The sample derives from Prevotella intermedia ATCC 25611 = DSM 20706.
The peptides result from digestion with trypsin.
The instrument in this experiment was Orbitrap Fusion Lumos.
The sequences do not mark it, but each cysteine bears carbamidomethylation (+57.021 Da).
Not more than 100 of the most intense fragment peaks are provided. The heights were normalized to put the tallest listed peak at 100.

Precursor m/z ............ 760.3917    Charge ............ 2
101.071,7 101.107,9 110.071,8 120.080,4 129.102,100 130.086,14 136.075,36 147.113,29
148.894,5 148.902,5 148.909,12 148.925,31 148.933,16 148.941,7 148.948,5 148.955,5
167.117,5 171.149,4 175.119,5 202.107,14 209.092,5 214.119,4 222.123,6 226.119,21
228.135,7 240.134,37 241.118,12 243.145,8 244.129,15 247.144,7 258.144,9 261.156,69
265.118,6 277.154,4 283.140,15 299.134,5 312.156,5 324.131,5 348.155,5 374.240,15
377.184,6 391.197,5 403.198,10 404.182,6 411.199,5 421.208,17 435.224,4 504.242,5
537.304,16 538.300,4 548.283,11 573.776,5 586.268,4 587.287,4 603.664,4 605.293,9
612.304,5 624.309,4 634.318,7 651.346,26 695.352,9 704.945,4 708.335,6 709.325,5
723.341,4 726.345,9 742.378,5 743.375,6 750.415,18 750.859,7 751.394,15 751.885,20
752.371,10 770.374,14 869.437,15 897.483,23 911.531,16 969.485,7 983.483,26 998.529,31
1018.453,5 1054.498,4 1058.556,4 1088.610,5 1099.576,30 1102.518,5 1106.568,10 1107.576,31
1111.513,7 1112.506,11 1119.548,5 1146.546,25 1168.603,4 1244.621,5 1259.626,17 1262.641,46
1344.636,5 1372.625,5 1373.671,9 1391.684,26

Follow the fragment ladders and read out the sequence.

The precursor ion (m/z 760.3917, charge 2+) has a neutral mass of 1518.769 Da.

Stepping through the y ions from the C-terminus, beginning from water plus a proton (19.018):
y1 147.113: +128.095 = K
y2 261.156: +114.043 = N
y3 374.240: +113.084 = L/I
y4 537.304: +163.064 = Y
y5 651.346: +114.042 = N
y6 750.415: +99.069 = V
y7 897.483: +147.068 = F
y8 998.529: +101.046 = T
y9 1099.576: +101.047 = T
y10 1262.641: +163.065 = Y
y11 1391.684: +129.043 = E
Last y ion to MH+: 128.09 = K

b ladder as read from the N-terminus, with a proton (1.007) as the base:
b2 258.144: +257.137 = a mass that would fit E + K, or R + T
b3 421.208: +163.064 = Y
b(n) 770.374: +349.166 = a gap (residues unknown)
b(n) 869.437: +99.063 = V
b(n) 983.483: +114.046 = N
b(n) 1146.546: +163.063 = Y
b(n) 1259.626: +113.080 = L/I
b(n) 1373.671: +114.045 = N
Beyond the last b ion, up to the whole peptide (MH+, less water): 128.09 = K

The matching sequence is KEYTTFVNYINK, which has a calculated mass of 1518.772 Da. Telling L from I takes more than these masses.

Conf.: high, 99%
Fragment annotation:
147.113: y1+
261.156: y2+
374.240: y3+
537.304: y4+
651.346: y5+
750.415: y6+
897.483: y7+
998.529: y8+
1099.576: y9+
1262.641: y10+
1391.684: y11+
258.144: b2+
421.208: b3+
770.374: b6+
869.437: b7+
435.224: b7++
983.483: b8+
1146.546: b9+
573.776: b9++
1259.626: b10+
1373.671: b11+
129.102: y1-H2O+
130.086: y1-NH3+
243.145: y2-H2O+
244.129: y2-NH3+
634.318: y5-NH3+
1244.621: y10-H2O+
240.134: b2-H2O+
241.118: b2-NH3+
403.198: b3-H2O+
404.182: b3-NH3+
504.242: b4-H2O+
605.293: b5-H2O+
101.107: a1+
742.378: a6+
751.394: parent-H2O++
751.885: parent-NH3++
214.119: int(VN)
228.135: int(IN)
247.144: int(FV)
265.118: int(YT)
277.154: int(YI)
377.184: int(VNY)
391.197: int(NYI)
120.080: imm. F
136.075: imm. Y